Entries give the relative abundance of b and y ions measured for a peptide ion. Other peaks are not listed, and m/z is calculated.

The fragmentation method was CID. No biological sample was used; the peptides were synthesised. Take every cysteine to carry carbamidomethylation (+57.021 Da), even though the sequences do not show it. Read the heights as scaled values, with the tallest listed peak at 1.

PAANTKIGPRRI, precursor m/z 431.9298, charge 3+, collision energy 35
169.097(0.09) b2;240.134(0.02) b3;299.693(0.01) y5++;354.177(0.03) b4;356.235(0.02) y6++
420.282(0.05) y7++;470.806(0.06) y8++;527.828(0.14) y9++;563.346(1.00) y10++;581.844(0.02) b11++
598.865(0.78) y11++

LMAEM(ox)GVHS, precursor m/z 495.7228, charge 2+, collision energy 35
243.109(0.07) y2;245.132(0.25) b2;316.169(0.06) b3;342.177(0.01) y3;373.661(0.10) y7++
399.199(0.07) y4;439.181(0.21) y8++;443.202(0.18) b8++;445.212(0.07) b4;546.234(0.10) y5
592.247(0.03) b5;675.277(0.14) y6;746.314(1.00) y7;748.337(0.06) b7;877.354(0.05) y8

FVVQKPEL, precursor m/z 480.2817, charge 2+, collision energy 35
247.144(0.51) b2;261.145(0.05) y2;301.687(0.04) b5++;346.213(0.14) b3;357.213(0.18) y6++
358.197(0.06) y3;406.747(0.02) y7++;414.734(0.08) b7++;486.292(0.09) y4;602.366(0.03) b5
614.351(0.35) y5;699.419(0.02) b6;713.419(1.00) y6;828.461(0.07) b7

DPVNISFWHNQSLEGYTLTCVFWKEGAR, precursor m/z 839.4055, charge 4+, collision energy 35
312.155(0.04) b3;426.198(0.06) b4;432.220(0.02) y4;539.282(0.12) b5;544.273(0.01) y13+++
560.315(0.02) y5;576.785(0.02) y9++;626.314(0.03) b6;627.308(0.03) y10++;669.815(0.06) b11++
673.000(0.02) y17+++;683.850(0.03) y11++;713.331(0.04) b12++;715.686(0.02) y18+++;734.374(0.07) y12++
746.394(0.04) y6;753.700(0.08) y19+++;769.873(0.05) b13++;773.383(0.04) b7;799.387(0.09) y20+++
815.906(0.10) y13++;844.417(0.02) y14++;861.413(0.13) y21+++;862.905(0.03) b15++;893.463(0.04) y7
908.938(0.19) y15++;910.436(0.16) y22+++;939.446(0.95) y23+++;944.437(0.04) b16++;959.462(0.03) b8
965.480(0.10) y16++;975.134(0.02) b24+++;977.141(0.56) y24+++;992.531(0.02) y8;994.961(0.03) b17++
1008.996(0.16) y17++;1015.156(1.00) y25+++;1018.148(0.04) b25+++;1037.155(0.02) b26+++;1048.178(0.27) y26+++
1060.834(0.02) b27+++;1073.025(0.05) y18++;1080.529(0.02) y27+++;1096.521(0.01) b9;1130.047(0.26) y19++
1152.562(0.03) y9;1198.576(0.02) y20++;1210.564(0.01) b10;1253.609(0.01) y10

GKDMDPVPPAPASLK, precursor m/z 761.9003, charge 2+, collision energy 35
301.151(0.03) b3;347.229(0.01) y3;432.191(0.04) b4;515.319(0.10) y5;547.218(0.56) b5
586.356(0.02) y6;644.271(0.02) b6;683.409(0.05) y7;688.848(0.03) b14++;733.390(0.01) y14++
743.339(0.67) b7;780.461(0.93) y8;840.392(0.02) b8;879.530(0.03) y9;976.583(1.00) y10
1008.482(0.10) b10;1091.609(0.11) y11;1176.572(0.02) b12;1222.650(0.04) y12;1263.604(0.01) b13
1337.677(0.06) y13;1376.688(0.04) b14

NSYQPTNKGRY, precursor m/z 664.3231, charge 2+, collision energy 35
202.082(0.03) b2;319.174(0.02) y5++;365.146(0.21) b3;395.204(0.08) y3;418.225(0.06) y7++
482.254(0.02) y8++;493.204(0.06) b4;523.299(0.04) y4;563.786(0.17) y9++;573.786(0.12) b10++
607.302(0.12) y10++;637.342(0.06) y5;738.389(0.04) y6;835.442(1.00) y7;963.501(0.15) y8
1126.564(0.03) y9

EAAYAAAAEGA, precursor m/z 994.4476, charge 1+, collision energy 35
418.193(0.01) y5;489.230(0.03) y6;506.225(0.02) b5;560.267(0.04) y7;577.262(0.10) b6
648.299(0.22) b7;719.336(0.38) b8;723.331(0.05) y8;794.368(0.02) y9;848.378(1.00) b9
865.405(0.02) y10;905.400(0.38) b10

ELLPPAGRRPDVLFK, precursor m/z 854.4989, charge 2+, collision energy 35
506.334(0.19) y4;601.836(1.00) b11++;651.370(0.11) b12++;676.893(0.30) y12++;707.912(0.15) b13++
718.413(0.11) y6;733.436(0.07) y13++;781.446(0.93) b14++;834.483(0.04) b8;990.584(0.07) b9
1202.664(0.15) b11

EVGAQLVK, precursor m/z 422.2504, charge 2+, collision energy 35
147.113(0.61) y1;229.118(0.11) b2;246.181(0.50) y2;308.195(0.30) y6++;359.265(0.36) y3
487.324(1.00) y4;558.361(0.06) y5;598.320(0.04) b6;615.382(0.74) y6;697.388(0.03) b7

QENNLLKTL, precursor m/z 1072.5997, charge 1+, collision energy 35
361.245(0.23) y3;474.329(0.23) y4;587.413(0.09) y5;599.278(0.18) b5;701.456(0.14) y6
712.362(0.95) b6;815.499(0.55) y7;840.457(0.41) b7;941.505(1.00) b8

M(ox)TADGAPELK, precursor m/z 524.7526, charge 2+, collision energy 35
249.090(0.43) b2;260.197(0.18) y2;320.127(0.11) b3;435.154(0.14) b4;451.235(0.04) y9++
486.292(1.00) y4;557.329(0.07) y5;563.213(0.11) b6;614.351(0.29) y6;729.378(0.61) y7
789.308(0.14) b8;800.415(0.68) y8;901.463(0.07) y9;902.392(0.14) b9